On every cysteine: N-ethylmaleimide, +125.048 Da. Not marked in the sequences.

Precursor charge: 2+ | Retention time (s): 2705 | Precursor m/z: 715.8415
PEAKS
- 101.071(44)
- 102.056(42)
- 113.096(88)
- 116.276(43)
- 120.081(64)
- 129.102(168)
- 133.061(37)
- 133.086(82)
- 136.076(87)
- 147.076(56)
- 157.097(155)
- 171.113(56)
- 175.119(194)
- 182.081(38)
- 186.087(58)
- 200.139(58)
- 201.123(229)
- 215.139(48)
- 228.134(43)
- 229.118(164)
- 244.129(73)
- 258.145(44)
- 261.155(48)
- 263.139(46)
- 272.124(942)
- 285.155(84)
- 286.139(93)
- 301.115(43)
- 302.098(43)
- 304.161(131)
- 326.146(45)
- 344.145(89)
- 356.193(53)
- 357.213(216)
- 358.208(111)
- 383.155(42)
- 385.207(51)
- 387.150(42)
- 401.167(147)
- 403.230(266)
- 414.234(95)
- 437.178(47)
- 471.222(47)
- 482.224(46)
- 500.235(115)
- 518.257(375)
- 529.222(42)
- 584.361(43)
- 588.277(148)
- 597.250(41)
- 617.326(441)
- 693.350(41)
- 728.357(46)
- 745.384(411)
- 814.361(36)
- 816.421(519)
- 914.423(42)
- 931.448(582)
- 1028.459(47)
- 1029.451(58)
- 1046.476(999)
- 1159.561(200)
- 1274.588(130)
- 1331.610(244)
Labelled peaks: 1046.48 y9 | 272.12 b3 | 931.45 y8 | 816.42 y7 | 617.33 y5 | 745.38 y6 | 518.26 y4 | 403.23 y3 | 1331.61 y12 | 201.12 DL-CO internal | 357.21 a4 | 1159.56 y10 | 175.12 y1 | 129.10 a2 | 229.12 DL internal | 157.10 b2 | 401.17 GDLD internal | 304.16 y2 | 1274.59 y11 | 500.24 b5 | 286.14 GDL internal | 344.15 DLD internal | 244.13 a3 | 200.14 QV-CO internal | 1029.45 y9-NH3 | 385.21 b4 | 1028.46 b10 | 728.36 y6-NH3 | 482.22 b5-H2O | 101.07 Q immonium | 228.13 QV internal | 302.10 DDA internal | 914.42 y8-NH3 | 102.06 E immonium | 597.25 b6-H2O | 814.36 b8
Possible identities:
- VGDLDDAQVDVER (secure, 99%)
Molecular formula: C58H95N17O25
Explained intensity: 82%
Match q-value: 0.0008
Specificity: one end was not made by the enzyme

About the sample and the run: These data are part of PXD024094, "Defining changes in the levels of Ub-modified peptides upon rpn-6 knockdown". The sample derives from Caenorhabditis elegans. Recorded for this sample: material: whole worms; genotype: wild type; time: day 5 of adulthood; extract: diGly (K-ε-GG) peptide enrichment; treatment: rpn-6 RNAi. Proteins were subjected to digestion with trypsin. Acquisition: HCD on Q Exactive HF.